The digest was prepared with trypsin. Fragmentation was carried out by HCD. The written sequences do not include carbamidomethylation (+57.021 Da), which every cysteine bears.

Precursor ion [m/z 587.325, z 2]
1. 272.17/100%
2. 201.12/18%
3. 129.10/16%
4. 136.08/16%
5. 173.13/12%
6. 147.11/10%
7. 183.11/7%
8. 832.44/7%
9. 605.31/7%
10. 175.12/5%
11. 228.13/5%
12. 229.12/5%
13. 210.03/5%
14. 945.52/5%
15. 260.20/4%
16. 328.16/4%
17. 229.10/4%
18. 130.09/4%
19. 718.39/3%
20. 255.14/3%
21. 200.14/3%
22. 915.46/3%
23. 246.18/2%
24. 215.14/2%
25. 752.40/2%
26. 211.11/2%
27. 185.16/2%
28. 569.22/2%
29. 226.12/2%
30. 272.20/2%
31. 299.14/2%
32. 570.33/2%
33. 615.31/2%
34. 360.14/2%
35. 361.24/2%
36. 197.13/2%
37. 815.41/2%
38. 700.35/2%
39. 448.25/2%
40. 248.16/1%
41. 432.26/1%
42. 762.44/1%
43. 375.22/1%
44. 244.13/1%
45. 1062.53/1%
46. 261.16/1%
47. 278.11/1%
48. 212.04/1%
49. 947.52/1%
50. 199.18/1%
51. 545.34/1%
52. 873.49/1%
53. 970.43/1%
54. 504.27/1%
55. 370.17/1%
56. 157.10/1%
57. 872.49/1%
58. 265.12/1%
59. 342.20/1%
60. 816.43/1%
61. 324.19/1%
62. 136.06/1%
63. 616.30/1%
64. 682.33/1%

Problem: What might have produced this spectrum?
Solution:
#1 EVLNITEEVK - 99%

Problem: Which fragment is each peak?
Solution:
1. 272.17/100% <unassigned>
2. 201.12/18% <a2>
3. 129.10/16% <y1-H2O>
4. 136.08/16% <unassigned>
5. 173.13/12% <unassigned>
6. 147.11/10% <y1>
7. 183.11/7% <unassigned>
8. 832.44/7% <y7>
9. 605.31/7% <y5>
10. 175.12/5% <unassigned>
11. 228.13/5% <unassigned>
12. 229.12/5% <b2>
13. 210.03/5% <unassigned>
14. 945.52/5% <y8>
15. 260.20/4% <unassigned>
16. 328.16/4% <unassigned>
17. 229.10/4% <unassigned>
18. 130.09/4% <y1-NH3>
19. 718.39/3% <y6>
20. 255.14/3% <unassigned>
21. 200.14/3% <unassigned>
22. 915.46/3% <unassigned>
23. 246.18/2% <y2>
24. 215.14/2% <unassigned>
25. 752.40/2% <unassigned>
26. 211.11/2% <b2-H2O>
27. 185.16/2% <unassigned>
28. 569.22/2% <unassigned>
29. 226.12/2% <unassigned>
30. 272.20/2% <unassigned>
31. 299.14/2% <unassigned>
32. 570.33/2% <unassigned>
33. 615.31/2% <unassigned>
34. 360.14/2% <int. TEE>
35. 361.24/2% <unassigned>
36. 197.13/2% <unassigned>
37. 815.41/2% <y7-NH3>
38. 700.35/2% <unassigned>
39. 448.25/2% <unassigned>
40. 248.16/1% <unassigned>
41. 432.26/1% <unassigned>
42. 762.44/1% <unassigned>
43. 375.22/1% <unassigned>
44. 244.13/1% <unassigned>
45. 1062.53/1% <unassigned>
46. 261.16/1% <unassigned>
47. 278.11/1% <unassigned>
48. 212.04/1% <unassigned>
49. 947.52/1% <unassigned>
50. 199.18/1% <unassigned>
51. 545.34/1% <unassigned>
52. 873.49/1% <unassigned>
53. 970.43/1% <unassigned>
54. 504.27/1% <y4>
55. 370.17/1% <unassigned>
56. 157.10/1% <unassigned>
57. 872.49/1% <unassigned>
58. 265.12/1% <unassigned>
59. 342.20/1% <b3>
60. 816.43/1% <unassigned>
61. 324.19/1% <b3-H2O>
62. 136.06/1% <unassigned>
63. 616.30/1% <unassigned>
64. 682.33/1% <unassigned>

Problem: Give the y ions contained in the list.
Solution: y1, y2, y4, y5, y6, y7 and y8.

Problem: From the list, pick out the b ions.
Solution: b2 and b3.

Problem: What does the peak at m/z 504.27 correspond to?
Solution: You are looking at y4 at m/z 504.27, which corresponds to the last 4 residues (EEVK), charge 1+.